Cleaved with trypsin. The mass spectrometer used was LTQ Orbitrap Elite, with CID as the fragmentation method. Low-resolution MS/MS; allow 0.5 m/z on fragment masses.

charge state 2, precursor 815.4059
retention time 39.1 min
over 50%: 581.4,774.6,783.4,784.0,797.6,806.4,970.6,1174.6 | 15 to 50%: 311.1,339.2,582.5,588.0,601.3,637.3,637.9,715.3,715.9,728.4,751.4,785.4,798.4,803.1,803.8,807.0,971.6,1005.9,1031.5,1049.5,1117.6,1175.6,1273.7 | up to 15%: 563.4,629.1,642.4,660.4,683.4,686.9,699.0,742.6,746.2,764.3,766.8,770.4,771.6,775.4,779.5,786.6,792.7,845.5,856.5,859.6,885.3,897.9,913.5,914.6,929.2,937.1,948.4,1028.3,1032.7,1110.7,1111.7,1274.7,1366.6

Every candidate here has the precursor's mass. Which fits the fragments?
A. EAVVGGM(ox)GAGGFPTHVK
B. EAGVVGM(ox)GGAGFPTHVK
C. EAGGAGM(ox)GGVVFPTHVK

Candidate B, EAGVVGM(ox)GGAGFPTHVK. b and y ions matched in the spectrum: 13 for A, 18 for B and 7 for C.

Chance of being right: 0.99
Peaks accounted for:
b_4-H2O	339.2
y_5-H2O	563.4
y_5	581.4
y_5+i	582.5
y_12(2+)	588.0
y_13(2+)	637.3
b_7	660.4
y_14(2+)	686.9
y_6	728.4
y_7	785.4
y_7+i	786.6
parent-H2O(2+)	806.4
b_10	845.5
y_8	856.5
y_9	913.5
y_10	970.6
y_10+i	971.6
b_12-H2O	1031.5
b_12-H2O+i	1032.7
b_12	1049.5
y_11	1117.6
y_12	1174.6
y_12+i	1175.6
y_13	1273.7
y_13+i	1274.7
b_15-H2O	1366.6